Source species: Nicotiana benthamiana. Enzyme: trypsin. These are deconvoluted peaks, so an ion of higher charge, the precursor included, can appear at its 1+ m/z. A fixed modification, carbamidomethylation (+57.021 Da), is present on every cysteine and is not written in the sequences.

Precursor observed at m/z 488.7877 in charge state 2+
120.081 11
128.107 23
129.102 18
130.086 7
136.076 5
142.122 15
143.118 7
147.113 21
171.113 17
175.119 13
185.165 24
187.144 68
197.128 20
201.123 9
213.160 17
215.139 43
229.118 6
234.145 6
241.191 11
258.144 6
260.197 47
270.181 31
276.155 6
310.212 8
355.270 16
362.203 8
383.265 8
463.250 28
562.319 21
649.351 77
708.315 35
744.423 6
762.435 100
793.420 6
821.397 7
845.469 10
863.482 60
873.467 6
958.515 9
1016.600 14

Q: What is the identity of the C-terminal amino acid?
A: Lysine, i.e. K.

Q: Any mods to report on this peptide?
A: No, none.

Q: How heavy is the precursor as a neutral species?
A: (m/z − 1.00728) × 2 = 975.561 Da.

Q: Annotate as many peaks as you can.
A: y7 (762.435), y6 (649.351), a2 (187.144), y8 (863.482), b2 (215.139), y4 (463.250), y1 (147.113), y5 (562.319), b2-H2O (197.128), y1-H2O (129.102), y8-H2O (845.469), internal LS (201.123), b3-H2O (310.212), y3 (362.203), y1-NH3 (130.086), y7-H2O (744.423), y2 (234.145)

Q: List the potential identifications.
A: ITLSVTQSK
Assignment confidence: firm, 99%

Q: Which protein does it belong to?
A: Oxygen-evolving enhancer protein 1, chloroplastic (PSBO, Q40459, Nicotiana tabacum), residues 285 to 293; the same sequence is also encoded elsewhere (other genes: 6).

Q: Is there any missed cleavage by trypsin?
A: Missed cleavages: none.